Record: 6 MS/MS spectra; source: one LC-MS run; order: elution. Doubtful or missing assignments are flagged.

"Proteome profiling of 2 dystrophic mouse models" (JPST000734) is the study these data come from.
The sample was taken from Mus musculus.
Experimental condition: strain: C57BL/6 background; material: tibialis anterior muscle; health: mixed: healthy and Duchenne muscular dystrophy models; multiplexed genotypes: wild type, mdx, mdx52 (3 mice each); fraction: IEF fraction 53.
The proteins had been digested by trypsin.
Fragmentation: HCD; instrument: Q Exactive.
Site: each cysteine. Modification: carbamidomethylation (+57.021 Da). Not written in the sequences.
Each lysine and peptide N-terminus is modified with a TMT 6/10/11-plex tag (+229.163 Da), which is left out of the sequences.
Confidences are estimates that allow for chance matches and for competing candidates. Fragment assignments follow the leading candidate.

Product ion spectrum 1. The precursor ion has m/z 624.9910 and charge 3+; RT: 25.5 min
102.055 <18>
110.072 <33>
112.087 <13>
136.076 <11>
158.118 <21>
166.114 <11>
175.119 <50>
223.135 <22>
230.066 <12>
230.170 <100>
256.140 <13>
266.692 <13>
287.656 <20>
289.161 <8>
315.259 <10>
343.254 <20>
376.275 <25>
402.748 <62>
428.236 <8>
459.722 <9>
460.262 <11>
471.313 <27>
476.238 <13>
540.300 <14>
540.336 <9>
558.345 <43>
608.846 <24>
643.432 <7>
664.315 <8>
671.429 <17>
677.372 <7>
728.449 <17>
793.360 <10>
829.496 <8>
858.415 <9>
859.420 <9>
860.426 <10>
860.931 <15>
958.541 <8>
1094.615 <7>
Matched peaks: y1 = 175.12; y2++ = 266.69; y7++ = 540.30; b2 = 476.24; b4 = 664.32; b5 = 793.36; imm(E) = 102.06; imm(R-NH3) = 112.09; imm(Y) = 136.08; tag ion = 230.17
Ranked matches:
- MDSTEPAYSEKR at M+1, 0.65

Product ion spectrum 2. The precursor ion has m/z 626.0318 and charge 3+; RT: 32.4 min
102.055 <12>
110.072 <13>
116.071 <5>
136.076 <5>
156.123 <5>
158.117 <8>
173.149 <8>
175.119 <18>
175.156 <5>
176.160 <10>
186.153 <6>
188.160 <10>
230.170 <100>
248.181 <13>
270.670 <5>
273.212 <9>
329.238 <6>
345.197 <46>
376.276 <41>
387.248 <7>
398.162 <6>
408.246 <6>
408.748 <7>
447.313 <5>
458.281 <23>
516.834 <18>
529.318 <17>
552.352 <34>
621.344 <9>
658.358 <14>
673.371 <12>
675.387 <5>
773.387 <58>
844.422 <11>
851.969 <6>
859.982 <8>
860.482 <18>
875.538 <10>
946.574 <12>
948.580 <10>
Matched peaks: y1 = 376.28; y4++ = 516.83; y5++ = 552.35; b1 = 345.20; b2 = 458.28; b3 = 529.32; b4 = 658.36; b5 = 773.39; b6 = 844.42; imm(E) = 102.06; tag ion = 230.17
Ranked matches:
- DLAEDAPW[Oxidation]KK, 0.50
- DLAEDAP[Oxidation]WKK, 0.25

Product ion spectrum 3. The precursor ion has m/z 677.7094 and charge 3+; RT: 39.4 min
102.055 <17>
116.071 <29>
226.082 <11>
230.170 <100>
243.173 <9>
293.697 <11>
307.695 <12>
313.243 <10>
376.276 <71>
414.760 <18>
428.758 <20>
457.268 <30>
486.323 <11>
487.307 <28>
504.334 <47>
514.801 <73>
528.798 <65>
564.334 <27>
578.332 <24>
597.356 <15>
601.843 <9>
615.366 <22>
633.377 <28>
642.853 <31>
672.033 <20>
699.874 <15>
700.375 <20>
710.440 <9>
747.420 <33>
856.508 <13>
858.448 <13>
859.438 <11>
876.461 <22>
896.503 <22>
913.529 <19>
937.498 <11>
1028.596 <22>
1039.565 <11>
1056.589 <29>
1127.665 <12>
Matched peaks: y1 = 376.28; y2 = 504.33; y3 = 633.38; y4 = 747.42; y5 = 876.46; b2++ = 243.17; b3++ = 307.70; b5 = 856.51; b5++ = 428.76; b6 = 913.53; b6++ = 457.27; b7 = 1056.59; b7++ = 528.80; b8++ = 578.33; b9++ = 642.85; b10++ = 699.87; y2-H2O = 486.32; y2-NH3 = 487.31; y3-H2O = 615.37; y5-H2O = 858.45; y5-NH3 = 859.44; b3-NH3 = 597.36; b4-NH3 = 710.44; b6-NH3 = 896.50; b7-NH3 = 1039.57; a7 = 1028.60; parent-NH3+++ = 672.03; imm(E) = 102.06; tag ion = 230.17; b10++ isotope = 700.38
Ranked matches:
- VRELEGE[Methyl]VENEQK, 0.90
Share of listed intensity explained: 79% | Bonds covered: 10 of 12

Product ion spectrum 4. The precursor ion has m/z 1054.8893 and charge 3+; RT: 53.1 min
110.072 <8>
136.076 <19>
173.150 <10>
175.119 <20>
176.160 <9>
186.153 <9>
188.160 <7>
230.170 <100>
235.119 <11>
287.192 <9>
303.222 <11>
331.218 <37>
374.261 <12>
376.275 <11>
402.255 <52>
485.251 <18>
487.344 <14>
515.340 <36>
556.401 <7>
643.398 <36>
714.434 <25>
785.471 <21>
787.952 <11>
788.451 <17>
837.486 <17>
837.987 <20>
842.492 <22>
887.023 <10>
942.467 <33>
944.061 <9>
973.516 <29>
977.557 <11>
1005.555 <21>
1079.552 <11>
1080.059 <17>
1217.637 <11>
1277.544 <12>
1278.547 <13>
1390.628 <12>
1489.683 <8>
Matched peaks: y1 = 175.12; y3 = 485.25; y8 = 942.47; y11 = 1277.54; y12 = 1390.63; y15++ = 973.52; y17++ = 1079.55; b1 = 331.22; b2 = 402.26; b3 = 515.34; b4 = 643.40; b5 = 714.43; b6 = 785.47; b7 = 842.49; b8 = 1005.56; b10 = 1217.64; b11++ = 787.95; b12++ = 837.49; b13++ = 887.02; a1 = 303.22; a2 = 374.26; a3 = 487.34; a8 = 977.56; int KVV = 556.40; imm(Y) = 136.08; tag ion = 230.17; b11++ isotope = 788.45; b12++ isotope = 837.99; y17++ isotope = 1080.06; y11 isotope = 1278.55
Ranked matches:
- TAIQAAGYPDKVVIGM[Dioxidation]DVAASEFYR, 0.85
Share of listed intensity explained: 88% | Bonds covered: 16 of 24

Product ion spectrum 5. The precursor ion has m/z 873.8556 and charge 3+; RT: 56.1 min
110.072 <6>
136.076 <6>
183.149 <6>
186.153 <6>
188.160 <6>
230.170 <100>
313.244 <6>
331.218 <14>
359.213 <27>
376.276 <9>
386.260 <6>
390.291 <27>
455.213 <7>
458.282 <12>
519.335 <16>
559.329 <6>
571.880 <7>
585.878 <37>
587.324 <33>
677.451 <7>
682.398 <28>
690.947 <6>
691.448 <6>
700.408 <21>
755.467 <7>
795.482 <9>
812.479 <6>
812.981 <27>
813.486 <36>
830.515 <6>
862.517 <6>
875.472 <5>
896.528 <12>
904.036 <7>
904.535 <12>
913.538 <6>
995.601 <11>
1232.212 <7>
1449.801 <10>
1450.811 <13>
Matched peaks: y1 = 376.28; y2 = 519.34; y3 = 682.40; y4 = 795.48; y5 = 896.53; y6 = 995.60; y10 = 1449.80; y11++ = 904.04; b1 = 359.21; b2 = 458.28; b3 = 587.32; b4 = 700.41; b5 = 813.49; b6++ = 585.88; b8++ = 690.95; b9++ = 755.47; b10++ = 812.98; b11++ = 862.52; a1 = 331.22; a3 = 559.33; int PIED = 455.21; imm(Y) = 136.08; tag ion = 230.17; b8++ isotope = 691.45; y11++ isotope = 904.54; y10 isotope = 1450.81
Ranked matches:
- EVELLKPIEDVTIYE[Methyl]K, 0.90
Share of listed intensity explained: 82% | Bonds covered: 14 of 15

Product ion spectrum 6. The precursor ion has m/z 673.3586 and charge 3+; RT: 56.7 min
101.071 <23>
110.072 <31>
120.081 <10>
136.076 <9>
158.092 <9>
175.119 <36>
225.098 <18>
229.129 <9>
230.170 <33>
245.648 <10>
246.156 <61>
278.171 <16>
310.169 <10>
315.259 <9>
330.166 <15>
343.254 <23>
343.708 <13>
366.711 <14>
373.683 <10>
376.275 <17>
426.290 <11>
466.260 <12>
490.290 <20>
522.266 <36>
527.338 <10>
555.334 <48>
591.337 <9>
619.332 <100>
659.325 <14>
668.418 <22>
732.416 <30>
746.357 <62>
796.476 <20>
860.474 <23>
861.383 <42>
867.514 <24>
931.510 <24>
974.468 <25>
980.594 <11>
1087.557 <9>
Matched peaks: y1 = 175.12; y2 = 246.16; y4 = 522.27; y5 = 659.33; y5++ = 330.17; y6 = 746.36; y6++ = 373.68; y7 = 861.38; y8 = 974.47; y9 = 1087.56; b1 = 343.25; b2 = 490.29; b3 = 619.33; b4 = 732.42; b5 = 860.47; b6 = 931.51; y1-NH3 = 158.09; y2-NH3 = 229.13; b2-CH4SO = 426.29; b3-CH4SO = 555.33; b4-CH4SO = 668.42; b5-CH4SO = 796.48; b6-CH4SO = 867.51; b7-CH4SO = 980.59; a1 = 315.26; a3 = 591.34; int SH = 225.10; imm(Q) = 101.07; imm(H) = 110.07; imm(F) = 120.08; tag ion = 230.17
Ranked matches:
- LM[Oxidation]ELQALIDSHFEAR, 0.99
Share of listed intensity explained: 88% | Bonds covered: 13 of 14